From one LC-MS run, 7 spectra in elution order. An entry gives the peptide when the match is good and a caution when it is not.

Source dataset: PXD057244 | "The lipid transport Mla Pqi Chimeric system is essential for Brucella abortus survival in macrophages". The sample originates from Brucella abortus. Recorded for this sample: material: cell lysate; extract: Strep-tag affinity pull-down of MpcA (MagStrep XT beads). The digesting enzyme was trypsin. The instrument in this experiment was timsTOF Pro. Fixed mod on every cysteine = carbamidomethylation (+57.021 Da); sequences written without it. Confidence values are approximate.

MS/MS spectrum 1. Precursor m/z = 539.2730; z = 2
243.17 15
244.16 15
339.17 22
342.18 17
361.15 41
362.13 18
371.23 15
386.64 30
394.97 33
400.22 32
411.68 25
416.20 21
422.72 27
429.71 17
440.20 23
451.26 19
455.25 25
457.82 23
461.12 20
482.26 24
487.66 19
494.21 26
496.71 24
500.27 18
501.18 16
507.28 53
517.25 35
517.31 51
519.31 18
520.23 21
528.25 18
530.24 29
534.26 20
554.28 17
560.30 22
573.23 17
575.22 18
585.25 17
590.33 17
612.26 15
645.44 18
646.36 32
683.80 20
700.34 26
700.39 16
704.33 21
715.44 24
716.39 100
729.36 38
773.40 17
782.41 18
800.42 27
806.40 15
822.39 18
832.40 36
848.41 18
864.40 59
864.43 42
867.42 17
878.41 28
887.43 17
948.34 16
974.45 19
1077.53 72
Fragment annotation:
y5	517.31
y6	646.36
y8	864.43
y9²⁺	482.26
b3	361.15
prec-CH4SO²⁺	507.28
Best hit: NVM[Oxidation]AETAGIR - probable

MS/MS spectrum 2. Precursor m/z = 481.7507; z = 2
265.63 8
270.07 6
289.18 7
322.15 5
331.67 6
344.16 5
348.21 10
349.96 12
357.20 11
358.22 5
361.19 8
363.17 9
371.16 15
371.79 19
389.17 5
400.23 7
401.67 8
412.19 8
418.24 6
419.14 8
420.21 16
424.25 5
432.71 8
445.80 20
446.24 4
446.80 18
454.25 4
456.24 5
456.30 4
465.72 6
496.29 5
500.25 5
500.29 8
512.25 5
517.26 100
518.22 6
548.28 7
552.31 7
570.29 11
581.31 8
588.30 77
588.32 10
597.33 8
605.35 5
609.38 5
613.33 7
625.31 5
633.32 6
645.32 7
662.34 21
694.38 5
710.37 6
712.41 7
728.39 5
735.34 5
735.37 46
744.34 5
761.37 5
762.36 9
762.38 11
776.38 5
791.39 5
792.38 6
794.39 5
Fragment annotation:
y4	420.21
y5	517.26
y6	588.30
y7	735.37
b5	446.24
y6-H2O	570.29
b4-H2O	357.20
internal PSGE	371.16
Best hit: GGIFAPSGEK - probable

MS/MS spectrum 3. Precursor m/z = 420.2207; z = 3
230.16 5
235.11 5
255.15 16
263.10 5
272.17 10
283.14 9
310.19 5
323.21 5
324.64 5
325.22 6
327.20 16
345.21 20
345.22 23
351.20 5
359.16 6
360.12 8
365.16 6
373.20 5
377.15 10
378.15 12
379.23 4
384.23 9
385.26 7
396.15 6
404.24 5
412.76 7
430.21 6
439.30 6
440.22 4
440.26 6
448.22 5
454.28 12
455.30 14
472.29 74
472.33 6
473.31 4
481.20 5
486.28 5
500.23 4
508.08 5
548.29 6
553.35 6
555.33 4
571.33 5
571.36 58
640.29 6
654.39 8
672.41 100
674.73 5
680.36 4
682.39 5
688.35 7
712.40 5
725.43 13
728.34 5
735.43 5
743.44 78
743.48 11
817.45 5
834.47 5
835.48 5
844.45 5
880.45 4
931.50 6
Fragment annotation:
y3	345.21
y4	473.31
y7	834.47
y9²⁺	548.29
y4-H2O	455.30
y7-NH3	817.45
y8-NH3	931.50
Best hit: YFNDFVKPTK - probable

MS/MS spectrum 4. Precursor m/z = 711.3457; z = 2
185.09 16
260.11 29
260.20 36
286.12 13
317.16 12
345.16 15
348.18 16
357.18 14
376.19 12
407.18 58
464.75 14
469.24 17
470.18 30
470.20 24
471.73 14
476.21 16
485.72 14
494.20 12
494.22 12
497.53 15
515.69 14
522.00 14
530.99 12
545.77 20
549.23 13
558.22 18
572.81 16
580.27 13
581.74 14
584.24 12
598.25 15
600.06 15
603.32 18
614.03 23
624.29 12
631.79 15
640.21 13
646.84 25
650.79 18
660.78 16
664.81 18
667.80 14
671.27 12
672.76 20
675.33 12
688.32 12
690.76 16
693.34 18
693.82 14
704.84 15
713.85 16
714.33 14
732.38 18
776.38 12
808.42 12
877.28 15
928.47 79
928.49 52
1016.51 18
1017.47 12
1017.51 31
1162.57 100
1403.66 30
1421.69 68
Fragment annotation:
y2	260.20
y8	928.47
y8²⁺	464.75
y10	1162.57
b2	260.11
b3	407.18
b4	494.20
Best hit: MQFSPEQDQALK - probable

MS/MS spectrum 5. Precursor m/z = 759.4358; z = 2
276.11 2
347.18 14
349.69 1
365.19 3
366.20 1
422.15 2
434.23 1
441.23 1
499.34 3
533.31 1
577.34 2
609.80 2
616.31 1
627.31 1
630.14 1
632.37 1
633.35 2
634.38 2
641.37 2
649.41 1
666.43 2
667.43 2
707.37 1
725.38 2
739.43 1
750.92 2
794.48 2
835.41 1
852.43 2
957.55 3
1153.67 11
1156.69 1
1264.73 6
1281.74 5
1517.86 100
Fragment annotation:
y6	666.43
y7	794.48
y8	957.55
y10	1153.67
y10²⁺	577.34
y11	1281.74
y11²⁺	641.37
b3	365.19
b7	852.43
y6-NH3	649.41
b3-H2O	347.18
b7-NH3	835.41
prec-NH3²⁺	750.92
prec	1517.86
Best hit: HVQPVYQPAPIIR - probable

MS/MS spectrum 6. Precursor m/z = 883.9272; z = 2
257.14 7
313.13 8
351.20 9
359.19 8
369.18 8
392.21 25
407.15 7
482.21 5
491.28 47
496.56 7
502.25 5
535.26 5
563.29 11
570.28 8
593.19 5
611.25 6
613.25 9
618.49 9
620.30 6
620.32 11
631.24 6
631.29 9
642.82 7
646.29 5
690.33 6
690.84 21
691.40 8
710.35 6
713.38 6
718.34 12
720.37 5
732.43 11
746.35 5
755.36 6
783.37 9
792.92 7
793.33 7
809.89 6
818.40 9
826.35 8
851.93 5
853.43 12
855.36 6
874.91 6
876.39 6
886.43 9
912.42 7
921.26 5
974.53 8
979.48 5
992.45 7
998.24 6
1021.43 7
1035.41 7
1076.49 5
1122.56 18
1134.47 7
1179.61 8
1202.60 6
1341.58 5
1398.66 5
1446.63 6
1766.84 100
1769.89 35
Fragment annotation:
y4	392.21
y5	491.28
y7	732.43
y9	974.53
y12²⁺	690.84
y13²⁺	755.36
b6	646.29
b7	793.33
b9	1035.41
y13-H2O²⁺	746.35
b4-H2O	369.18
b13-CH4SO	1398.66
prec-CH4SO²⁺	851.93
prec-H2O²⁺	874.91
prec	1766.84
Best hit: GSLEQMM[Oxidation]NQLQVSGTK - likely; or GSLEQM[Oxidation]MNQLQVSGTK - unlikely
The peaks do not settle the modification site.

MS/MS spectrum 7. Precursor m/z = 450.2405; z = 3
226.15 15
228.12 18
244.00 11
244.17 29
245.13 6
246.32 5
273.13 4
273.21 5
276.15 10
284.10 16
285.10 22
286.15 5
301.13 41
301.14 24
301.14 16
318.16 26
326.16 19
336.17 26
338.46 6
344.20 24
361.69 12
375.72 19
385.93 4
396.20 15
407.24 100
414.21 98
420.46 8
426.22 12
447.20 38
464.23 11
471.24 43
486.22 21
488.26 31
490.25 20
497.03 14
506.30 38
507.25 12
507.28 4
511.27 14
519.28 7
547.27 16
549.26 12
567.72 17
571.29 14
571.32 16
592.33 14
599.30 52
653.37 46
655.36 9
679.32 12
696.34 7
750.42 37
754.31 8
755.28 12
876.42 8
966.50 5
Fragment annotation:
y2	244.17
y3	407.24
y4	506.30
y5	653.37
y6	750.42
b2	301.13
b3	414.21
b4	471.24
b5	599.30
b6	696.34
y2-H2O	226.15
b3-H2O	396.20
b6-NH3	679.32
a2	273.13
internal PF	245.13
internal PFV	344.20
Best hit: YHIGQPFVYPK - confident